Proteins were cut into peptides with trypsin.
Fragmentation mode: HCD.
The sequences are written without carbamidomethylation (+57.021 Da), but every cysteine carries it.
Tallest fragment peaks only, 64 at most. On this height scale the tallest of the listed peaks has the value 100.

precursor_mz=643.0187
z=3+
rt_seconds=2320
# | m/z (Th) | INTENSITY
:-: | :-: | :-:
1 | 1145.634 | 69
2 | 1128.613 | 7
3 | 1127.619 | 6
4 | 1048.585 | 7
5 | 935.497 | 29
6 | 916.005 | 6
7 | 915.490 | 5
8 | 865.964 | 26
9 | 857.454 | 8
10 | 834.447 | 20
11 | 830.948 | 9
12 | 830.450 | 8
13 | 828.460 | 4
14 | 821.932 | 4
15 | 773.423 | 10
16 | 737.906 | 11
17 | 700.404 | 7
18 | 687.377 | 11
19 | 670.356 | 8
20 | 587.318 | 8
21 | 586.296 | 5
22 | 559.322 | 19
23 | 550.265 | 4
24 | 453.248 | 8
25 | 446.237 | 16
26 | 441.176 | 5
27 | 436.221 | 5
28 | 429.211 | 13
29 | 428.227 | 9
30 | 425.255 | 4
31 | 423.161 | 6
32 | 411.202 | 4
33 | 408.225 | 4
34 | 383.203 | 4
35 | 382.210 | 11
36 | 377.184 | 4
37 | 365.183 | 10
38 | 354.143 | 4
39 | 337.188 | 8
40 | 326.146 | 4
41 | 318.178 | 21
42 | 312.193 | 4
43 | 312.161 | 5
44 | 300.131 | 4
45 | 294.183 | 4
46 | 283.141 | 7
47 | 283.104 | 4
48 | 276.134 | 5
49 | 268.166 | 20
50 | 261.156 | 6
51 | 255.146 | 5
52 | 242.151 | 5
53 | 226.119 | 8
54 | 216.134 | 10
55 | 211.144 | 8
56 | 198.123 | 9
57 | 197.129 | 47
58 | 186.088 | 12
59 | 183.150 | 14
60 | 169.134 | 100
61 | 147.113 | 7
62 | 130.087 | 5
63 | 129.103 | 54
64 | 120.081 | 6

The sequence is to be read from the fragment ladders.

The precursor, m/z 643.0187 with charge state 3+, has neutral mass 1926.034 Da.

Reading the y ions from the C-terminus, with water plus a proton (19.018) as the start:
y1 147.113: +128.095 = K
y2 261.156: +114.043 = N
y3 318.178: +57.022 = G
y4 446.237: +128.059 = Q
y5 559.322: +113.085 = L/I
y6 687.377: +128.055 = Q
y7 834.447: +147.070 = F
y8 935.497: +101.050 = T
y9 1048.585: +113.088 = L/I
y10 1145.634: +97.049 = P
Difference between MH+ and the last y ion: 781.41 = residues left unassigned

In the b series, reading runs from the N-terminus and begins at a proton (1.007):
b2 197.129: +196.122 = maybe P + V; order not shown
b3 268.166: +71.037 = A
b4 382.210: +114.044 = N
b5 453.248: +71.038 = A

b 453.248 plus y 1145.634 differs from the neutral mass plus two protons by 329.17 = residues left unassigned

Reading, N- to C-terminus: <196.122>ANA<329.17>PLTFQLQGNK (unresolved stretches are given as masses). L = Leu or Ile.

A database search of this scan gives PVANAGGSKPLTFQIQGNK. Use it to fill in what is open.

PV accounts for the 196.122 gap (calc. 196.121).
GGSK accounts for the 329.17 gap (calc. 329.170).
Total: 1926.032 Da calculated, 1926.034 Da from the precursor.

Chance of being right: 0.99
Explained peaks: [(120.081, "Imm-F"), (129.103, "y1-18"), (130.087, "y1-17"), (147.113, "y1"), (169.134, "a2"), (183.150, "PL-28 internal"), (186.088, "AN internal"), (197.129, "b2"), (198.123, "SK-18 internal"), (211.144, "PL internal"), (216.134, "SK internal"), (242.151, "QI internal"), (261.156, "y2"), (268.166, "b3"), (276.134, "FQ internal"), (294.183, "PLT-18 internal"), (300.131, "QGN internal"), (312.193, "PLT internal"), (318.178, "y3"), (365.183, "b4-17"), (377.184, "TFQ internal"), (382.210, "b4"), (383.203, "b9-17^2"), (428.227, "y4-18"), (429.211, "y4-17"), (436.221, "b5-17"), (446.237, "y4"), (453.248, "b5"), (550.265, "b7-17"), (559.322, "y5"), (587.318, "PLTFQ internal"), (670.356, "y6-17"), (687.377, "y6"), (700.404, "PLTFQI internal"), (737.906, "y14^2"), (773.423, "y15^2"), (821.932, "y16-17^2"), (830.450, "y16^2"), (830.948, "y16^2 iso1"), (834.447, "y7"), (857.454, "y17-17^2"), (865.964, "y17^2"), (915.490, "y18^2"), (935.497, "y8"), (1048.585, "y9"), (1127.619, "y10-18"), (1128.613, "y10-17"), (1145.634, "y10")]